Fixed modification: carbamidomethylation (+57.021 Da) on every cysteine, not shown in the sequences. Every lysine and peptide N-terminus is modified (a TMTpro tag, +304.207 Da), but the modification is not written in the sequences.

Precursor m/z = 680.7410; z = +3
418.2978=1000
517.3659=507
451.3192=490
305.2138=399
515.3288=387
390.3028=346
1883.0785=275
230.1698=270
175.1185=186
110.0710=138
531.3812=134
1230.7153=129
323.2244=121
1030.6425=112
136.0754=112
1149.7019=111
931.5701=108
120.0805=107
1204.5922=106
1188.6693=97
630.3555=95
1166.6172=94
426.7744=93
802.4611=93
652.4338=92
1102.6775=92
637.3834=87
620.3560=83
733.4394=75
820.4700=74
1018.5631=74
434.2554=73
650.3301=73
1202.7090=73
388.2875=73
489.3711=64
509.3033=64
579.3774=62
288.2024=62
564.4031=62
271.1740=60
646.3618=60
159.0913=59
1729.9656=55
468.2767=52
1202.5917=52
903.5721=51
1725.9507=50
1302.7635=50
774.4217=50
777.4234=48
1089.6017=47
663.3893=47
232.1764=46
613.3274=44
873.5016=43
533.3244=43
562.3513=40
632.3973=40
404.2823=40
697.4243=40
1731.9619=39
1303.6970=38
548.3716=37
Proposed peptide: KDVAQIFN(+0.98)NILR [0.98]
Modified residues: deamidation on N8
Chemical formula: C80[13C]14H156N20[15N]4O25
Calculated mass: 2039.2025 Da
Precursor mass error: -0.6 ppm
Share of listed intensity explained: 24%
Bonds covered: 10 of 11
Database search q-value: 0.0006
Protein: Calcium-binding protein 39 (Cab39, Q06138)
Position in protein: 96-107
Species: Mus musculus
What each peak is:
418.2978=1000 (n/a)
517.3659=507 (n/a)
451.3192=490 (n/a)
305.2138=399 (intact tag)
515.3288=387 (y(4))
390.3028=346 (n/a)
1883.0785=275 (n/a)
230.1698=270 (n/a)
175.1185=186 (y(1))
110.0710=138 (n/a)
531.3812=134 (n/a)
1230.7153=129 (n/a)
323.2244=121 (n/a)
1030.6425=112 (n/a)
136.0754=112 (n/a)
1149.7019=111 (n/a)
931.5701=108 (n/a)
120.0805=107 (immonium F)
1204.5922=106 (n/a)
1188.6693=97 (y(10))
630.3555=95 (y(5))
1166.6172=94 (n/a)
426.7744=93 (b(2)^2+)
802.4611=93 (n/a)
652.4338=92 (n/a)
1102.6775=92 (n/a)
637.3834=87 (n/a)
620.3560=83 (n/a)
733.4394=75 (n/a)
820.4700=74 (b(9)^2+)
1018.5631=74 (y(8))
434.2554=73 (n/a)
650.3301=73 (n/a)
1202.7090=73 (n/a)
388.2875=73 (n/a)
489.3711=64 (n/a)
509.3033=64 (n/a)
579.3774=62 (n/a)
288.2024=62 (y(2))
564.4031=62 (n/a)
271.1740=60 (y(2)-NH3)
646.3618=60 (n/a)
159.0913=59 (n/a)
1729.9656=55 (n/a)
468.2767=52 (n/a)
1202.5917=52 (n/a)
903.5721=51 (n/a)
1725.9507=50 (n/a)
1302.7635=50 (n/a)
774.4217=50 (n/a)
777.4234=48 (y(6))
1089.6017=47 (y(9))
663.3893=47 (n/a)
232.1764=46 (n/a)
613.3274=44 (y(5)-NH3)
873.5016=43 (n/a)
533.3244=43 (n/a)
562.3513=40 (n/a)
632.3973=40 (b(6)^2+)
404.2823=40 (n/a)
697.4243=40 (b(7)-NH3^2+)
1731.9619=39 (n/a)
1303.6970=38 (y(11))
548.3716=37 (n/a)

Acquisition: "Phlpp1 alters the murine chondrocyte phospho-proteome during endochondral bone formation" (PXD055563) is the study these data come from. This one is from Mus musculus. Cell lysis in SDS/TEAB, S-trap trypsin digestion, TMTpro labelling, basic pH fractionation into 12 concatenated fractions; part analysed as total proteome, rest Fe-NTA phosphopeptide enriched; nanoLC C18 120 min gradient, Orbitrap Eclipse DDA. Sample conditions: material: chondrocytes; extract: total protein (unenriched); fraction: 02. The peptides result from digestion with trypsin.